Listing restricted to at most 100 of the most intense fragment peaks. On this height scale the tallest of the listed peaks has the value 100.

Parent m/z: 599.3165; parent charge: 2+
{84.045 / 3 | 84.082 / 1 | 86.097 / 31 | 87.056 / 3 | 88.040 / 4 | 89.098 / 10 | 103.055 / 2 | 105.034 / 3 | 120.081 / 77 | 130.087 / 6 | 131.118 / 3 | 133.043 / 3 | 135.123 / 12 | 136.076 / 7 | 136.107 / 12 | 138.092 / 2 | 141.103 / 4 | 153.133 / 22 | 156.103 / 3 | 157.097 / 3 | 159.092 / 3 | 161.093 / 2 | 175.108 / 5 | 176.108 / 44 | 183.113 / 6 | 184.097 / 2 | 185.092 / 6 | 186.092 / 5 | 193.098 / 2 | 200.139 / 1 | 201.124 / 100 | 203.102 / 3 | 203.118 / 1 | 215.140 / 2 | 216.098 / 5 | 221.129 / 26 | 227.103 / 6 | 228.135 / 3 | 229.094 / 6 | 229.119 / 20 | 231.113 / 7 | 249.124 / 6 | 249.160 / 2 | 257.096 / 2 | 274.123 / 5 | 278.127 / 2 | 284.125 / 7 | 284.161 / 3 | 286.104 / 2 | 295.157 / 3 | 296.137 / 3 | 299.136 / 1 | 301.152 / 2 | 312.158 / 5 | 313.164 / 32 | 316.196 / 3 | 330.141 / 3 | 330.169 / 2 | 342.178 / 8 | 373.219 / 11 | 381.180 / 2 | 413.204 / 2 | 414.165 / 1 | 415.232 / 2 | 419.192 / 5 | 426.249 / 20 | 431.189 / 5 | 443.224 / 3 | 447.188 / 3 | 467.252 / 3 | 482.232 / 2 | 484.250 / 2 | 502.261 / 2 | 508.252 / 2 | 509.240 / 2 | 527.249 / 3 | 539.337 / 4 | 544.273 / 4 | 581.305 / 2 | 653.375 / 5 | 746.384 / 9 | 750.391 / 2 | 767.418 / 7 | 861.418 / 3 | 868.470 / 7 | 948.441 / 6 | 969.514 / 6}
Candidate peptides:
1. DLTTNNILC[Carbamidomethyl]K[Label:13C(6)] (near certain)
Formula: C43[13C]6H86N14O18S | Calculated monoisotopic mass: 1196.6167 Da | Bond coverage: 8 of 9 | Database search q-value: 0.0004 | Protein: Sucrase-isomaltase, intestinal (Mgam, A0A571BF69) | Protein's organism: Mus musculus
Peaks accounted for: 153.133 = y1, 313.164 = y2, 426.249 = y3, 539.337 = y4, 653.375 = y5, 767.418 = y6, 868.470 = y7, 969.514 = y8, 229.119 = b2, 330.169 = b3, 135.123 = y1-H2O, 136.107 = y1-NH3, 296.137 = y2-NH3, 750.391 = y6-NH3, 312.158 = b3-H2O, 413.204 = b4-H2O, 527.249 = b5-H2O, 88.040 = a1, 201.124 = a2, 175.108 = internal TT-CO, 185.092 = internal TT-H2O, 200.139 = internal NI-CO, 203.102 = internal TT, 215.140 = internal LT, 216.098 = internal TN, 228.135 = internal NI, 229.094 = internal NN, 274.123 = internal LC[Carbamidomethyl], 330.141 = internal TNN, 342.178 = internal NNI, 431.189 = internal TTNN, 443.224 = internal TNNI, 86.097 = L/I immonium, 87.056 = N immonium, 133.043 = C(cam) immonium

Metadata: Sample origin: Mus musculus. Protease for the digest: trypsin. Fragmentation technique: HCD.